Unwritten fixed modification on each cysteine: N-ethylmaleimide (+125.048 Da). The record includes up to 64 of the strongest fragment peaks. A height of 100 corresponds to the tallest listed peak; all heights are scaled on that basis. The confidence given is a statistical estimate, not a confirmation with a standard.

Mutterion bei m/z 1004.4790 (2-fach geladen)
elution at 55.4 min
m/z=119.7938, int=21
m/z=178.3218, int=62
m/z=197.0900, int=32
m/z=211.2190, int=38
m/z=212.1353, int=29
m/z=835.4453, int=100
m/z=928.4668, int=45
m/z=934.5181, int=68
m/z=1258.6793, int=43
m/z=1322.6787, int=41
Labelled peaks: 835.4453 (y7) | 934.5181 (y8) | 1322.6787 (y11)
Peptide: GAQEDNAQM[Oxidation]LVFNTQVAR (prob. 0.60) or other (prob. 0.40)
Precursor neutral mass: 2006.943 Da

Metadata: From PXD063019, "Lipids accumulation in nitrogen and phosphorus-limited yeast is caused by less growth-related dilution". Species listed for the study: Yarrowia lipolytica and Rhodotorula toruloides. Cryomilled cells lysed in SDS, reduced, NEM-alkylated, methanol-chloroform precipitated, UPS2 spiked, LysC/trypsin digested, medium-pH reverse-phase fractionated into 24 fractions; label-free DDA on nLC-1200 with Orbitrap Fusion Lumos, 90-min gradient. Sample details: strain: IFO0880; material: cells; method: label-free data-dependent acquisition, Orbitrap Fusion Lumos. The peptides come from proteins digested with trypsin. Precursors were fragmented using HCD.